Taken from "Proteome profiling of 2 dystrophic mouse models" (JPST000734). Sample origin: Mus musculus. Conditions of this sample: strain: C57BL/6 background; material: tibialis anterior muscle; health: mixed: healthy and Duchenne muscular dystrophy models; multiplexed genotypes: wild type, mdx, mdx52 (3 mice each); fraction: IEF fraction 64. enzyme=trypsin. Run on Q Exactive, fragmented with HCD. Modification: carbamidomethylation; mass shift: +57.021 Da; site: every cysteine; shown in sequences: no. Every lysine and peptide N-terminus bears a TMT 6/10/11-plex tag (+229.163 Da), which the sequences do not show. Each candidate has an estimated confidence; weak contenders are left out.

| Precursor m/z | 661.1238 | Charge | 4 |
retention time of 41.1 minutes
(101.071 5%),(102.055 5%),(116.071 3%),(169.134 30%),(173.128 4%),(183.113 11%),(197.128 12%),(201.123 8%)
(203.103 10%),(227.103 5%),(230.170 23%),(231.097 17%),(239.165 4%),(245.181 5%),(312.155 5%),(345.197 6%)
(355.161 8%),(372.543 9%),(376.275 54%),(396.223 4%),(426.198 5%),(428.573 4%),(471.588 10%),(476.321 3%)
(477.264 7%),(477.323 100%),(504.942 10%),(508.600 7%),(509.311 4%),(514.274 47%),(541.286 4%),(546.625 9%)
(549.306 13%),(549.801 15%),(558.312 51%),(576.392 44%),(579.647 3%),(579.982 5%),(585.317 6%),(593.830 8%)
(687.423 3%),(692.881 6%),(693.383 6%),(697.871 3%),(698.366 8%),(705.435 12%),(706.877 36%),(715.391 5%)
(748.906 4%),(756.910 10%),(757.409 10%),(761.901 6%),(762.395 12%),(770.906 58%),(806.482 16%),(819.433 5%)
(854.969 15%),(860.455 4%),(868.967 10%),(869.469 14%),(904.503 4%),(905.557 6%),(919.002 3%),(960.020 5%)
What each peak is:
y1+ +K	376.275
y2+ +T	477.323
y2++	239.165
y3+ +V	576.392
y4+ +E	705.435
y5+ +T	806.482
y6+ +V	905.557
b1+ +D	345.197
b7++	558.312
b7+++	372.543
b8++ +A	593.830
b8+++	396.223
b9+++ +P	428.573
b10++ +E	706.877
b10+++	471.588
b11++ +Q	770.906
b11+++	514.274
b12++ +P	819.433
b12+++	546.625
b13++ +V	868.967
b13+++	579.647
y4-H2O+	687.423
b7-H2O++	549.306
b7-NH3++	549.801
b8-NH3++	585.317
b10-H2O++	697.871
b10-NH3++	698.366
b11-H2O++	761.901
b11-NH3++	762.395
b13-NH3++	860.455
b15-H2O++	960.020
int VP-CO	169.134
int VT-CO	173.128
int VT-H2O	183.113
int VP	197.128
int VT	201.123
int TE-CO	203.103
int PE	227.103
int TE	231.097
int VPD	312.155
int PEQ	355.161
int APEQ	426.198
imm Q	101.071
imm E	102.055
whole tag	230.170
b13+++ 13C	579.982
b13++ 13C	869.469
Proposed peptide: DRFRVPDAPEQPVVTEVTK
Reliability: high
Molecular formula: C112[13C]8H195N29[15N]2O35; Calculated mass: 2640.4641 Da; Precursor mass error: +0.8 ppm; Cleavages seen: 13 of 18; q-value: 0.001; Observed mass: 2640.466 Da; Order not shown by the fragments: R2-D7